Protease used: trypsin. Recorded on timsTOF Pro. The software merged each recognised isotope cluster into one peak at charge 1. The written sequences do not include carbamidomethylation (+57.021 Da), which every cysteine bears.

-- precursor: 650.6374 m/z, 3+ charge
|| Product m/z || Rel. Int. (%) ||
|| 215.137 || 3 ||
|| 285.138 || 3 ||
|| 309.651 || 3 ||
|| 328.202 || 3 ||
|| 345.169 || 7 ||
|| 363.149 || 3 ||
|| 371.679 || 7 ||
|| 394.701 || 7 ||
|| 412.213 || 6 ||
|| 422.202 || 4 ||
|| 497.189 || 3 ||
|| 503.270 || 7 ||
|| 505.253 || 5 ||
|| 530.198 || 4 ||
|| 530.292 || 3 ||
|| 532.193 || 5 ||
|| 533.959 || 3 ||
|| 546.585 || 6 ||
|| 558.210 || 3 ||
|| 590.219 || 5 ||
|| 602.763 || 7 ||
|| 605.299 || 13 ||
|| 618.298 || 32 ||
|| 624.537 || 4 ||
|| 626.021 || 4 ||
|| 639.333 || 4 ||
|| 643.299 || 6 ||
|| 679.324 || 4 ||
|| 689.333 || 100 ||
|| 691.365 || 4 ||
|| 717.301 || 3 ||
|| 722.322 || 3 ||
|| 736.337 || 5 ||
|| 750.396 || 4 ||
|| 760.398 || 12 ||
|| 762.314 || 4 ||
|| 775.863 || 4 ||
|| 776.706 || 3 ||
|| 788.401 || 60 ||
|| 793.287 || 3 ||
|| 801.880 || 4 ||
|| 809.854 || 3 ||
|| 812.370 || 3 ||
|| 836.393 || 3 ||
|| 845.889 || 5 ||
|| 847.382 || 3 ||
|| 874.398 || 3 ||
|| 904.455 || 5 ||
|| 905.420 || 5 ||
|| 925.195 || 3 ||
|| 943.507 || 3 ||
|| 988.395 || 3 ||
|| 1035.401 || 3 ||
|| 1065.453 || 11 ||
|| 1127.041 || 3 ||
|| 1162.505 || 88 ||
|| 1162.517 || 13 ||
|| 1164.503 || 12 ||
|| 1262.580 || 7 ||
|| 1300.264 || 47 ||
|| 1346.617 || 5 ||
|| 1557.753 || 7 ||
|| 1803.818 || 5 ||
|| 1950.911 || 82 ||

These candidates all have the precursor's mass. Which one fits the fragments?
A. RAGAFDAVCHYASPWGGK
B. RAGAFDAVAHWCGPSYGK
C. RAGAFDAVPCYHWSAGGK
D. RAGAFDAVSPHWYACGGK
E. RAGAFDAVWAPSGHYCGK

Which one? C, RAGAFDAVPCYHWSAGGK.

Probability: 99%
Marked peaks: 309.651 [b6++], 345.169 [b7++], 371.679 [y7++], 394.701 [b8++], 503.270 [b5], 558.210 [internal PCYH], 605.299 [y6], 618.298 [b6], 689.333 [b7], 788.401 [b8], 809.854 [b14++], 905.420 [y8], 1065.453 [y9], 1162.505 [y10]